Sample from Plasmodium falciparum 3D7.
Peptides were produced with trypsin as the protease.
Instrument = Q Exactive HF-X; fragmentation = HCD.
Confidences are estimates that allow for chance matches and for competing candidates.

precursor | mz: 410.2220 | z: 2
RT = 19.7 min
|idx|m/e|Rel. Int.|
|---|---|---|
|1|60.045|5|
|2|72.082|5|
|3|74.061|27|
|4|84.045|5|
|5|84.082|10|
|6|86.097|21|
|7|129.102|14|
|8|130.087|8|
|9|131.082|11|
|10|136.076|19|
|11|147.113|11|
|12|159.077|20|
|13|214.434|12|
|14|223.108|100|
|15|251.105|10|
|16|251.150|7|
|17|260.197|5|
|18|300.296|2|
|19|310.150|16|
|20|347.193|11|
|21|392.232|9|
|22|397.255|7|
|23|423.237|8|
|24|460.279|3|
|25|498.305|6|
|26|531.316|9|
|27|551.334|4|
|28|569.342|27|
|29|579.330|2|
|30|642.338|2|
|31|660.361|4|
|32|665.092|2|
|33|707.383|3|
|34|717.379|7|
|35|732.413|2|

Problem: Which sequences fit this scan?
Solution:
1. SYATHLK, probability 99%

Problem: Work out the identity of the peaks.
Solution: a1 (60.05) | T immonium (74.06) | K-NH3 immonium (84.08) | L/I immonium (86.10) | y1-H2O (129.10) | y1-NH3 (130.09) | Y immonium (136.08) | y1 (147.11) | a2 (223.11) | b2 (251.11) | internal-HL (251.15) | y2 (260.20) | internal-ATH (310.15) | y3 (397.26) | internal-ATHL (423.24) | y4 (498.31) | y5-H2O (551.33) | y5 (569.34) | y6 (732.41)

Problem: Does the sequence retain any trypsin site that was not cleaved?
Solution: The peptide contains none.